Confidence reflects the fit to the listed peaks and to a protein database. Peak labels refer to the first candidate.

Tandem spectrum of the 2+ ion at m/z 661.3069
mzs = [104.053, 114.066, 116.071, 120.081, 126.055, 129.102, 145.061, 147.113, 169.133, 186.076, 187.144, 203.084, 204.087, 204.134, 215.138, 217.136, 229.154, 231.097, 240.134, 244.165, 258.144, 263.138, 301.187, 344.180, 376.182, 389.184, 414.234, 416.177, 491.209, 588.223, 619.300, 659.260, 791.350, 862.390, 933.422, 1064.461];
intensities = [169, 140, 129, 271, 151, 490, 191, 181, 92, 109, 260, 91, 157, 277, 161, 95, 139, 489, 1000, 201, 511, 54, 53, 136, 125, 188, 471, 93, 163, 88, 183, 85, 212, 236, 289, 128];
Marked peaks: 147.113 y1 +K, 204.134 y2 +G, 376.182 y4 +GD, 491.209 y5 +D, 619.300 y6 +K, 791.350 y8 +GD, 862.390 y9 +A, 933.422 y10 +A, 1064.461 y11 +M, 145.061 b1 +[Carbamyl]-T, 258.144 b2 +L, 389.184 b3 +M, 129.102 y1-H2O, 240.134 b2-H2O, 203.084 internal MA, 416.177 internal GDKD, 104.053 imm(M)
Possible peptides:
* [Carbamyl]-TLMAAGDKDGDGK: 0.90
Mods: carbamylation on the N-terminus
Elemental formula: C52H88N16O22S
Calculated mass: 1320.5980 Da
Backbone bonds with an ion: 10 of 12
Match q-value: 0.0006
Taxon: Rattus norvegicus

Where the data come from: The sample was obtained from Rattus norvegicus. The sample: method: nanoLC-MS/MS, data-dependent acquisition, label-free. The digesting enzyme was trypsin.